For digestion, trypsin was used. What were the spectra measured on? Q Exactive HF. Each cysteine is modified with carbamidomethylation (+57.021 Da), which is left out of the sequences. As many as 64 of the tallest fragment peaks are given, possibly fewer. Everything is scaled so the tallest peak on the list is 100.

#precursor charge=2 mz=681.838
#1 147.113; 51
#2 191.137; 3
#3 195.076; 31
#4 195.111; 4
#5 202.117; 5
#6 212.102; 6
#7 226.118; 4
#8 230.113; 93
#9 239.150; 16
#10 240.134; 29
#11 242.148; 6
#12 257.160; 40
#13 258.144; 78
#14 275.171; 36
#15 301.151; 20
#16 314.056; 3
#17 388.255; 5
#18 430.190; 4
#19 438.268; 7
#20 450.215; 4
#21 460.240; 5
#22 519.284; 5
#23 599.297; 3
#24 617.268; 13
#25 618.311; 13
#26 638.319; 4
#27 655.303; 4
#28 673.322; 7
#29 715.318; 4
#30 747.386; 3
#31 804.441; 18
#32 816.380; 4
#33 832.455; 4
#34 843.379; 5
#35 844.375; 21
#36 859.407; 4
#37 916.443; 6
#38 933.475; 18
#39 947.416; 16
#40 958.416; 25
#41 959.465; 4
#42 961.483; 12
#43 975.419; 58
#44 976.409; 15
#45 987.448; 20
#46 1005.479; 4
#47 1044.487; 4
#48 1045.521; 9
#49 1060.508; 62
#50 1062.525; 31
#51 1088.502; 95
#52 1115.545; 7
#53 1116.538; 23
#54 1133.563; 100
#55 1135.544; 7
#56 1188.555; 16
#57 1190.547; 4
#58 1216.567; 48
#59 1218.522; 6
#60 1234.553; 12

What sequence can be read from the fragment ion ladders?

With a charge of 2+, the precursor at m/z 681.838 amounts to 1361.661 Da as a neutral molecule.

Take water plus a proton (19.018) as the start and read the y series from the C-terminus:
y1 147.113: +128.095 = K
y2 275.171: +128.058 = Q
y3 388.255: +113.084 = L/I
y? 804.441: +416.186 = a gap, left open
y? 933.475: +129.034 = E
y? 1062.525: +129.050 = E
y? 1133.563: +71.038 = A
From the last y ion to the whole peptide (MH+): 229.11 = a gap consistent with Q + T

b ions read from the N-terminal end; the starting point is a proton (1.007):
b2 230.113: +229.106 = a gap consistent with Q + T
b3 301.151: +71.038 = A
b4 430.190: +129.039 = E
b? 844.375: +414.185 = a gap, left open
b? 975.419: +131.044 = M
b? 1088.502: +113.083 = L/I
b? 1216.567: +128.065 = Q
Whole peptide (MH+, less water) minus the last b ion: 128.09 = K

b 844.375 plus y 804.441 differs from the neutral mass plus two protons by 285.14 = a gap consistent with E + R, or V + W

Reading, N- to C-terminus: (229.106 Da)AEE(285.14 Da)MLQK (unresolved stretches are given as masses). L = Leu or Ile.

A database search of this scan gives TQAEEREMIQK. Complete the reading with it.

229.106 Da is TQ, whose residues add up to 229.106.
285.14 Da is RE, whose residues add up to 285.144.
Total: 1361.661 Da calculated, 1361.661 Da from the precursor.

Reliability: 99%
Interpreted peaks:
* 147.113 = y1
* 202.117 = a2
* 212.102 = b2-H2O
* 230.113 = b2
* 242.148 = internal IQ
* 257.160 = y2-H2O
* 258.144 = y2-NH3
* 275.171 = y2
* 301.151 = b3
* 388.255 = y3
* 430.190 = b4
* 673.322 = precursor-NH3++
* 804.441 = y6
* 816.380 = a7
* 844.375 = b7
* 933.475 = y7
* 975.419 = b8
* 1060.508 = a9
* 1062.525 = y8
* 1088.502 = b9
* 1115.545 = y9-H2O
* 1116.538 = y9-NH3
* 1133.563 = y9
* 1216.567 = b10